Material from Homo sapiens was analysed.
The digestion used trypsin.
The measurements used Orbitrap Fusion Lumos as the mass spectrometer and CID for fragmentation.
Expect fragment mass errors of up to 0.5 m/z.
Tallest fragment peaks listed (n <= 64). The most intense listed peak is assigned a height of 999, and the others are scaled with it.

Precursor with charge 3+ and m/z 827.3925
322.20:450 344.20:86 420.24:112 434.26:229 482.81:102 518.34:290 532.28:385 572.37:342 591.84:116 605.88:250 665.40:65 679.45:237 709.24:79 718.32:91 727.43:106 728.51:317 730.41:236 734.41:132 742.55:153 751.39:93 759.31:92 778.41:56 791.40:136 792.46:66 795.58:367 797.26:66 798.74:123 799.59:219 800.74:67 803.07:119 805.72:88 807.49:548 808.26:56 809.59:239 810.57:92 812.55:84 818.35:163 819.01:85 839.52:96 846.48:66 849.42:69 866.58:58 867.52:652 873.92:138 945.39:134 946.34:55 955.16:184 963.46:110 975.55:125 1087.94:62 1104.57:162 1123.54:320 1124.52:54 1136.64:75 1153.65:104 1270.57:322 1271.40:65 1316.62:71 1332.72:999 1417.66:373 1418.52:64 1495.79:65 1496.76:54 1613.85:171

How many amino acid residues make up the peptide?
It contains 19 residues.

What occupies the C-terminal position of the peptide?
Arginine (R)

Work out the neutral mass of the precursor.
Neutral mass = 3 × (m/z − 1.00728) = 2479.156 Da.

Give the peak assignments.
- 344.20: b1
- 434.26: b6^2
- 532.28: b8^2
- 572.37: b3
- 605.88: b9^2
- 679.45: b10^2
- 709.24: y11^2
- 730.41: b5
- 734.41: y6
- 759.31: b11^2 or y12^2
- 807.49: y13^2
- 839.52: a6
- 849.42: y7
- 867.52: b6
- 873.92: b13^2
- 955.16: y16^2
- 963.46: y8
- 1087.94: b17-H2O^2
- 1123.54: y9
- 1124.52: y9 iso1
- 1153.65: b18^2
- 1270.57: y10
- 1271.40: y10 iso1
- 1417.66: y11
- 1418.52: y11 iso1
- 1613.85: y13 or b12-H2O

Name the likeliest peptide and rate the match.
1. [TMT6plex]-NLDTGHPVFFC[Carbamidomethyl]NDC[Carbamidomethyl]ASQIR, probability 99%

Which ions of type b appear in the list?
b1, b3, b5, b6, b8, b9, b10, b13 and b18.

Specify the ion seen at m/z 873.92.
m/z 873.92 represents b13^2, namely the first 13 residues (NLDTGHPVFFCND), charge 2+.